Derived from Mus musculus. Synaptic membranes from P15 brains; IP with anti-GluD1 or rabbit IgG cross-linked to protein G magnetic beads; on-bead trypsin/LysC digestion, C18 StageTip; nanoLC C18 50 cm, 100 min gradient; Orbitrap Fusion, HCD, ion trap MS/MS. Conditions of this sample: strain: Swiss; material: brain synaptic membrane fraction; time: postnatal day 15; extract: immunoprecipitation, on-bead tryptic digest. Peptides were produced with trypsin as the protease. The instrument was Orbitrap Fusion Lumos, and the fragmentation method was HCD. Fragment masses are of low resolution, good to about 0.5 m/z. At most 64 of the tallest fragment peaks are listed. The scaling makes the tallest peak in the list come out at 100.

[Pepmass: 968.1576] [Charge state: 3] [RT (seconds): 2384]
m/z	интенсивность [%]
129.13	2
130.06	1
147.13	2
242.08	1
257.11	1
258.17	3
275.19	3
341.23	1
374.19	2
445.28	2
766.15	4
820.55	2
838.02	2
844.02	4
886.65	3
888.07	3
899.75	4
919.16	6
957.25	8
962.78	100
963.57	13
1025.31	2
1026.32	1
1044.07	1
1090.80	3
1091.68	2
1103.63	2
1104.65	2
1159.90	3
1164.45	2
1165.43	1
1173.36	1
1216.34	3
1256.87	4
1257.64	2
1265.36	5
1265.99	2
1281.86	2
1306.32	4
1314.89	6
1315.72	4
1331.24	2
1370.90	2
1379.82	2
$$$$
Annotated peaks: 129.13 y1-H2O, 147.13 y1, 258.17 y2-NH3, 275.19 y2, 341.23 b3, 445.28 y4, 766.15 y13^2, 844.02 b21^3, 1025.31 y17^2, 1090.80 y18^2, 1216.34 y20^2, 1265.36 b21^2, 1281.86 y21^2, 1314.89 b22^2
Peptide call: QLVMNHMHHEDQQVRYNALLAVQK
Est. probability: 0.99
Precursor error: +0.7 ppm
Explained intensity: 18%
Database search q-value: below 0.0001
Source protein: V-type proton ATPase subunit H (Atp6v1h, Q8BVE3)
Protein positions: 435-458
Protein's organism: Mus musculus
Measured neutral mass: 2901.451 Da